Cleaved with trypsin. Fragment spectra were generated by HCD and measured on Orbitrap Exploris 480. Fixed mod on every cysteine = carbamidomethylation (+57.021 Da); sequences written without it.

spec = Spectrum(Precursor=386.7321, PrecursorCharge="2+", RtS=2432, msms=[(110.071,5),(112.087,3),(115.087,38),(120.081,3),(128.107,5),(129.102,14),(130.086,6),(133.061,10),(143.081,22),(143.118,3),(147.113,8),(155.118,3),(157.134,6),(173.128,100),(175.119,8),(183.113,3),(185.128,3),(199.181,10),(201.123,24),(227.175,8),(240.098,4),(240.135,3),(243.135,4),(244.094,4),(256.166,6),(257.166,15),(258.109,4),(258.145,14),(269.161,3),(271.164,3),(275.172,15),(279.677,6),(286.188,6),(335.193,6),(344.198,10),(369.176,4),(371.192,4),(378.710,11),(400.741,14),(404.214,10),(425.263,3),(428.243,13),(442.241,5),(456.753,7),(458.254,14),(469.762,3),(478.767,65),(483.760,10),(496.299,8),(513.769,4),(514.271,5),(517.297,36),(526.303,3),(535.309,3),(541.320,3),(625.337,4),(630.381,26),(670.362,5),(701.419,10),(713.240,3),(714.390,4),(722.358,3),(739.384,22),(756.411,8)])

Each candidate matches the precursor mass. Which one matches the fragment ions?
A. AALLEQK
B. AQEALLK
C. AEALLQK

A, namely AALLEQK.

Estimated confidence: 0.99
Explained peaks: 115.087 [a2] | 129.102 [y1-18] | 130.086 [y1-17] | 143.081 [b2] | 147.113 [y1] | 256.166 [b3] | 258.145 [y2-17] | 275.172 [y2] | 371.192 [int LEQ] | 404.214 [y3] | 517.297 [y4] | 630.381 [y5] | 701.419 [y6]